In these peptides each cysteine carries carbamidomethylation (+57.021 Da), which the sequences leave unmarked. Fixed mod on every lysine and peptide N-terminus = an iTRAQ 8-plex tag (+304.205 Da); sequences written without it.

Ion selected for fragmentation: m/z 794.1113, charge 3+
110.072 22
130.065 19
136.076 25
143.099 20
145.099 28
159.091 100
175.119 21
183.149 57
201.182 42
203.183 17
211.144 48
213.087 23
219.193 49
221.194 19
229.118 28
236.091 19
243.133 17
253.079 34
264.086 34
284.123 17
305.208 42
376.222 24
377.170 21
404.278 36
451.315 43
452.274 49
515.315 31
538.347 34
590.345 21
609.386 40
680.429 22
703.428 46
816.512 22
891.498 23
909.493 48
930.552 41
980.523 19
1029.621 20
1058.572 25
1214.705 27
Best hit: VDAIINVAGGWAGGN[+0.9840]AASK
Estimated probability: 0.95
PTMs: deamidation on N15
Elemental formula: C91[13C]14H170N28[15N]2O32
Calculated mass: 2379.3008 Da
Precursor mass error: +4.7 ppm
Explained intensity: 41%
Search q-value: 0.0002
Residues the ladder does not order: D2-A3, A8-G10, G13-N15
Fragment annotation:
y1: 451.315
y2: 538.347
y3: 609.386
y4: 680.429
y7: 909.493
y8: 980.523
b1: 404.278
b3: 590.345
b4: 703.428
b5: 816.512
b6: 930.552
b7: 1029.621
b10: 1214.705
imm(W): 159.091

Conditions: The sample analysed here came from Penaeus vannamei. Sample conditions: material: hepatopancreas; treatment: white spot syndrome virus infection; time: 12 h post infection. Protease for the digest: trypsin. Analysis was carried out on Q Exactive HF.